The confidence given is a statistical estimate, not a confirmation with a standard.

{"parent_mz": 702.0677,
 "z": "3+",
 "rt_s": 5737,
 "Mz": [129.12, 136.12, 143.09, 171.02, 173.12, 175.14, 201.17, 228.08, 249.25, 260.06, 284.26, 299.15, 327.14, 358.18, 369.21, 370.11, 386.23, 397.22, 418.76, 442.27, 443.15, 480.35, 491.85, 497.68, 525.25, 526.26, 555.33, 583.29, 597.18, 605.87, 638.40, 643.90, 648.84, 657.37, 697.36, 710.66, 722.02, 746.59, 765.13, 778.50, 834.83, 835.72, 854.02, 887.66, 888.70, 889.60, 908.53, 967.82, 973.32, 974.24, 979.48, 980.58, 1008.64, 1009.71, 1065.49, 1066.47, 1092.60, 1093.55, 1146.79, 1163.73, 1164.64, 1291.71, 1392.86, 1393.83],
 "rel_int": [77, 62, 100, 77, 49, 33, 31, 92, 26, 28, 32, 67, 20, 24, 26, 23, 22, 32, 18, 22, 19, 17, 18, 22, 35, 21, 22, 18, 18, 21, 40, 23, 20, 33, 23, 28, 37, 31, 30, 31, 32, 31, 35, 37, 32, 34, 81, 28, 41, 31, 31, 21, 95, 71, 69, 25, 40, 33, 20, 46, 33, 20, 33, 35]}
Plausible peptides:
  AVGVAASGVTQALNNLLQHIK, 0.99
Monoisotopic mass: 2103.1800 Da | Intensity explained: 42% | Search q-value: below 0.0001 | Observed mass: 2103.181 Da
Ions assigned: {"260.06": "y2", "397.22": "y3", "525.25": "y4", "638.40": "y5", "979.48": "y8", "1092.60": "y9", "1163.73": "y10", "1291.71": "y11", "1392.86": "y12", "697.36": "y12²⁺", "746.59": "y13²⁺", "854.02": "y16²⁺", "889.60": "y17²⁺", "967.82": "y19²⁺", "171.02": "b2", "228.08": "b3", "327.14": "b4", "129.12": "y1-H2O", "497.68": "b12-H2O²⁺", "143.09": "a2", "980.58": "y8 13C", "1093.55": "y9 13C", "1164.64": "y10 13C", "1393.83": "y12 13C"}

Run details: Organism: Xenopus laevis. The sample: material: egg extract; extract: biotinylated H3.3 N-terminal tail peptide pull-down, streptavidin beads. The sample was digested using trypsin. Acquisition details: instrument Orbitrap Fusion, fragmentation HCD. Fragment m/z values are accurate only to about 0.5.